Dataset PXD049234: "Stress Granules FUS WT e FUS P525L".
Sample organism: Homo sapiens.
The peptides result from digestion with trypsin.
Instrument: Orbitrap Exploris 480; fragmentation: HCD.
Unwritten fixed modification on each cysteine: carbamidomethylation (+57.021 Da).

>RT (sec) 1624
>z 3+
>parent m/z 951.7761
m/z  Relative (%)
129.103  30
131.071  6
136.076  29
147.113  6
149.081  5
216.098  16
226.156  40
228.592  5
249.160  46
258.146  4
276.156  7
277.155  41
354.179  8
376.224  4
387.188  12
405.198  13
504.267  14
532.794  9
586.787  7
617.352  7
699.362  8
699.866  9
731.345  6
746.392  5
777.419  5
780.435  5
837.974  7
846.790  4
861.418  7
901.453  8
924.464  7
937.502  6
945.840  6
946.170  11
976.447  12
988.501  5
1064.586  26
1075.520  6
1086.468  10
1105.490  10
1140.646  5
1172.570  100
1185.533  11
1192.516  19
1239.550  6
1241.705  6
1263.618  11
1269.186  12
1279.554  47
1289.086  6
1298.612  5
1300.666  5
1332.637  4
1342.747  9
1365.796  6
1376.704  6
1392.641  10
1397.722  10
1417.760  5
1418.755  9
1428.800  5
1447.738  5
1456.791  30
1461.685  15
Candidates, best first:
1) YLVDGTKPNAGSEEISSEDDELVEEK, 0.99
Mods: none; Chemical formula: C120H189N29O51; Error: -0.8 ppm; Bond coverage: 17 of 25; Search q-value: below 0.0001; Protein: Protein AATF (AATF, Q9NY61); Position in protein: 305-330; Organism: Homo sapiens; Stretches of unproven order: Y1-L2, D4-K7, P8-N9, A10-E13
Ion assignments:
129.10	y1-H2O+
136.08	immonium Y
147.11	y1+
226.16	int(KP)
249.16	a2+
258.15	y2-H2O+
276.16	y2+
277.16	b2+
376.22	b3+
387.19	y3-H2O+
405.20	y3+
504.27	y4+
617.35	y5+
731.35	b14++
746.39	y6+
777.42	b7+
861.42	y7+
976.45	y8+
988.50	b9+
1105.49	y9+
1192.52	y10+
1239.55	y23++
1279.55	y11+
1289.09	y24++
1332.64	b13+
1392.64	y12+
1461.69	b14+
Apparently also in the isolation window: NTTPLPRPPPGLTNPKPSSPWSSTAPR/3 at m/z 951.84, with b2+ 216.10, b7+ 780.44, y8+ 901.45, y10+ 1075.52, y11+ 1172.57, b12+ 1241.71, y12+ 1300.67, b13+ 1342.75, y13+ 1397.72, b14+ 1456.79